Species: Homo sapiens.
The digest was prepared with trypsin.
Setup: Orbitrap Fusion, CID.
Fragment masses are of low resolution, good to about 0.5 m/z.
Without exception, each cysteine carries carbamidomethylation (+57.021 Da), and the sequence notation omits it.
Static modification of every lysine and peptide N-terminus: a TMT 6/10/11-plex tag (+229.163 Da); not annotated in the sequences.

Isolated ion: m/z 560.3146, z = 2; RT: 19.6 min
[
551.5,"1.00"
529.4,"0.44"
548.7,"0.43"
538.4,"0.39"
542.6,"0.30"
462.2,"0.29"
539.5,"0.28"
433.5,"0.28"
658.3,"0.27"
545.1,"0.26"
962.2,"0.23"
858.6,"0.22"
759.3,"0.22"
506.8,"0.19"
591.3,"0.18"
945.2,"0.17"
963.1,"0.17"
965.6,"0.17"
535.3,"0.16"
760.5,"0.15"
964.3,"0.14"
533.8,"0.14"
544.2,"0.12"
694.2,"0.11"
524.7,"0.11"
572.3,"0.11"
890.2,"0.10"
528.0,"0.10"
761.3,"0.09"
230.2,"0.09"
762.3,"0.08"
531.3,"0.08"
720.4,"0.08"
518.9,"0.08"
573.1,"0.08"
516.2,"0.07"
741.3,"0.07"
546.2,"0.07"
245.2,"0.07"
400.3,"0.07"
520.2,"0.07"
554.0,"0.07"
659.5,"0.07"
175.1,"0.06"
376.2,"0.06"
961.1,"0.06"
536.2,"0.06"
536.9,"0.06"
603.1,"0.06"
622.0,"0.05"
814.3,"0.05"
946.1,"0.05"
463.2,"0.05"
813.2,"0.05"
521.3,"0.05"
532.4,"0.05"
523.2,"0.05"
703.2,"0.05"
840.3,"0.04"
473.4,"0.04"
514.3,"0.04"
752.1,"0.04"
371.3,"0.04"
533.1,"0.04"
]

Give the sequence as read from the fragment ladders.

The precursor, m/z 560.3146 with charge state 2+, has neutral mass 1118.615 Da.

y series from the C-terminal end, starting value H2O + H+ (19.018):
y1 175.1: +156.1 = R
y? 462.2: +287.1 = a gap that fits M + R, or T + W (order open)
y? 591.3: +129.1 = E
y? 720.4: +129.1 = E
Gap from the last y ion to MH+: 399.2 = a gap that fits A + V, or G + L/I, after taking off the terminal +229.16 (order open)

b ladder as read from the N-terminus, with a proton (1.007) as the base:
b2 400.3: +399.3 = a gap that fits A + V, or G + L/I, after taking off the terminal +229.16 (order open)
b3 529.4: +129.1 = E
b4 658.3: +128.9 = E
b5 759.3: +101.0 = T
b6 858.6: +99.3 = V
From the last b ion to the whole peptide (MH+ - H2O): 243.0 = a gap that fits D + Q, or E + N, or G + W, or R + S (order open)

The complement of y 175.1 lies 86.9 from b 858.6: S

Putting the steps together: [gap 399.3]EETVSR. This is not a full sequence.

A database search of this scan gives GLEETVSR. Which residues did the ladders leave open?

[TMT6plex]-GL accounts for the 399.3 gap (calc. 399.268).
Calculated mass 1118.613 Da; observed 1118.615 Da.

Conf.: confident, 99%
Peak annotations:
- 551.5: prec-H2O++
- 529.4: b3
- 462.2: y4
- 658.3: b4
- 858.6: b6
- 759.3: b5
- 591.3: y5
- 720.4: y6
- 741.3: b5-H2O
- 245.2: y2-NH3
- 400.3: b2
- 175.1: y1
- 463.2: y4 isotope